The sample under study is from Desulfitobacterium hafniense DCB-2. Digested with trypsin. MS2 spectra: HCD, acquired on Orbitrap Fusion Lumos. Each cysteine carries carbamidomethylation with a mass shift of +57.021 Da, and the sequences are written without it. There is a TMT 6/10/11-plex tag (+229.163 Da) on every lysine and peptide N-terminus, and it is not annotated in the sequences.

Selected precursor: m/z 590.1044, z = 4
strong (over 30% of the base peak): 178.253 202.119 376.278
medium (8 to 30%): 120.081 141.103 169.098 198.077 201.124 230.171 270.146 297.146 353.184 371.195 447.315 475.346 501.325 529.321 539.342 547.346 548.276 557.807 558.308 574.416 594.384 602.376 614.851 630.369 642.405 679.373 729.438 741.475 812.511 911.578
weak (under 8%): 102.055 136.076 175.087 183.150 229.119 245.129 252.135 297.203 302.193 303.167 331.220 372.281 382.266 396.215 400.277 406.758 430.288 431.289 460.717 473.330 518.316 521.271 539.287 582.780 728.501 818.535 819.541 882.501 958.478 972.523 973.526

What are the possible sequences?
#1 GEILVAVINQGSEPFVVK, near certain

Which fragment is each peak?
| m/z | ion |
|---|---|
| 102.055 | immonium E |
| 120.081 | immonium F |
| 230.171 | cleaved tag |
| 376.278 | y1 |
| 475.346 | y2 |
| 501.325 | a3 |
| 529.321 | b3 |
| 574.416 | y3 |
| 642.405 | b4 |
| 741.475 | b5 |
| 812.511 | b6 |
| 818.535 | y5 |
| 911.578 | b7 |

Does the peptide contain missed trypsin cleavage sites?
There are none.

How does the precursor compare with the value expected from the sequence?
We calculate m/z 590.1016, so the error is +4.8 ppm.